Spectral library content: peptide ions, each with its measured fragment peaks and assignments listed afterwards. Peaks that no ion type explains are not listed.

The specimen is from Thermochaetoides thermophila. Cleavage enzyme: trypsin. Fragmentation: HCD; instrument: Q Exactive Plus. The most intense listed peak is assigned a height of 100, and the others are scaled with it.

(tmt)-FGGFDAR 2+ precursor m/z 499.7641
mz:246.155 | y:100 | ann:y2
mz:753.375 | y:82 | ann:b5
mz:230.169 | y:18 | ann:tag ion
mz:175.118 | y:16 | ann:y1
mz:638.348 | y:9 | ann:b4
mz:229.129 | y:7 | ann:y2-NH3
mz:491.281 | y:6 | ann:b3
mz:158.092 | y:6 | ann:y1-NH3
mz:377.237 | y:6 | ann:b1
mz:622.293 | y:6 | ann:y6
mz:610.354 | y:5 | ann:a4
mz:120.080 | y:4 | ann:imm. F
mz:349.242 | y:4 | ann:a1
mz:434.258 | y:3 | ann:b2
mz:824.408 | y:3 | ann:b6
mz:112.087 | y:2 | ann:imm. R-NH3
mz:344.156 | y:1 | ann:y3-NH3
mz:796.418 | y:1 | ann:a6
Reliability: 99%

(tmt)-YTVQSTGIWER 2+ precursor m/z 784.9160
mz:230.170 | y:100 | ann:tag ion
mz:1176.598 | y:72 | ann:y10
mz:175.119 | y:69 | ann:y1
mz:966.508 | y:61 | ann:b7
mz:1079.592 | y:57 | ann:b8
mz:393.232 | y:49 | ann:b1
mz:776.411 | y:44 | ann:precursor-H2O(2+)+i
mz:976.484 | y:41 | ann:y8
mz:494.280 | y:40 | ann:b2
mz:775.913 | y:39 | ann:precursor-H2O(2+)
mz:1075.551 | y:39 | ann:y9
mz:721.408 | y:35 | ann:b4
mz:159.091 | y:33 | ann:imm. W
mz:593.349 | y:32 | ann:b3
mz:848.425 | y:30 | ann:y7
mz:365.237 | y:27 | ann:a1
mz:473.213 | y:25 | ann:y3-NH3
mz:808.439 | y:18 | ann:b5
mz:1394.706 | y:18 | ann:b10
mz:1051.600 | y:16 | ann:a8
mz:909.489 | y:15 | ann:b6
mz:660.345 | y:14 | ann:y5
mz:761.394 | y:13 | ann:y6
mz:1265.668 | y:11 | ann:b9
mz:490.240 | y:11 | ann:y3
mz:565.354 | y:10 | ann:a3
mz:948.498 | y:9 | ann:b7-H2O
mz:316.128 | y:9 | ann:internal WE
mz:287.134 | y:9 | ann:y2-NH3
mz:891.481 | y:9 | ann:b6-H2O
mz:959.459 | y:9 | ann:y8-NH3
mz:466.285 | y:6 | ann:a2
mz:693.414 | y:6 | ann:a4
Reliability: 99%

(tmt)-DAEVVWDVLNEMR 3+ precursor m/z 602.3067
mz:644.344 | y:100 | ann:b4
mz:743.412 | y:76 | ann:b5
mz:545.276 | y:59 | ann:b3
mz:876.423 | y:51 | ann:y7
mz:159.091 | y:44 | ann:imm. W
mz:662.328 | y:43 | ann:y5
mz:761.396 | y:33 | ann:y6
mz:1062.501 | y:32 | ann:y8
mz:549.244 | y:28 | ann:y4
mz:1044.517 | y:23 | ann:b7
mz:302.113 | y:15 | ann:internal WD
mz:306.159 | y:13 | ann:y2
mz:616.349 | y:12 | ann:a4
mz:175.118 | y:8 | ann:y1
mz:401.181 | y:7 | ann:internal VWD
mz:715.417 | y:6 | ann:a5
mz:517.281 | y:5 | ann:a3
mz:435.201 | y:5 | ann:y3
mz:532.217 | y:4 | ann:y4-NH3
mz:416.234 | y:4 | ann:b2
mz:345.196 | y:3 | ann:b1
mz:859.398 | y:3 | ann:y7-NH3
mz:289.132 | y:3 | ann:y2-NH3
mz:187.107 | y:3 | ann:internal DV-CO
mz:1143.586 | y:2 | ann:b8
mz:244.092 | y:2 | ann:internal NE
mz:286.154 | y:2 | ann:internal VW
mz:523.241 | y:2 | ann:y8-NH3(2+)
mz:1161.568 | y:2 | ann:y9
mz:158.092 | y:2 | ann:y1-NH3
mz:215.102 | y:1 | ann:internal DV
mz:230.169 | y:1 | ann:tag ion
mz:929.489 | y:1 | ann:b6
mz:258.159 | y:1 | ann:internal VW-CO
mz:858.410 | y:1 | ann:y7-H2O
mz:228.134 | y:1 | ann:internal LN
mz:417.191 | y:1 | ann:y3-H2O
mz:357.176 | y:1 | ann:internal LNE
mz:725.402 | y:1 | ann:b5-H2O
Reliability: 99%

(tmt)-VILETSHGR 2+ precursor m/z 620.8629
mz:912.488 | y:100 | ann:y8
mz:230.169 | y:83 | ann:tag ion
mz:612.351 | y:66 | ann:precursor-NH3(2+)
mz:329.237 | y:66 | ann:b1
mz:799.403 | y:46 | ann:y7
mz:301.242 | y:39 | ann:a1
mz:557.278 | y:39 | ann:y5
mz:442.321 | y:37 | ann:b2
mz:684.447 | y:36 | ann:b4
mz:110.071 | y:35 | ann:imm. H
mz:175.118 | y:32 | ann:y1
mz:611.857 | y:31 | ann:precursor-H2O(2+)
mz:872.528 | y:29 | ann:b6
mz:686.319 | y:24 | ann:y6
mz:555.405 | y:20 | ann:b3
mz:785.496 | y:17 | ann:b5
mz:854.520 | y:17 | ann:b6-H2O
mz:232.139 | y:11 | ann:y2
mz:369.198 | y:10 | ann:y3
mz:352.172 | y:10 | ann:y3-NH3
mz:533.807 | y:10 | ann:b8(2+)
mz:505.296 | y:7 | ann:b7(2+)
mz:112.087 | y:6 | ann:imm. R-NH3
mz:844.532 | y:5 | ann:a6
mz:895.460 | y:5 | ann:y8-NH3
mz:158.092 | y:5 | ann:y1-NH3
mz:456.229 | y:5 | ann:y4
mz:414.327 | y:5 | ann:a2
Reliability: 99%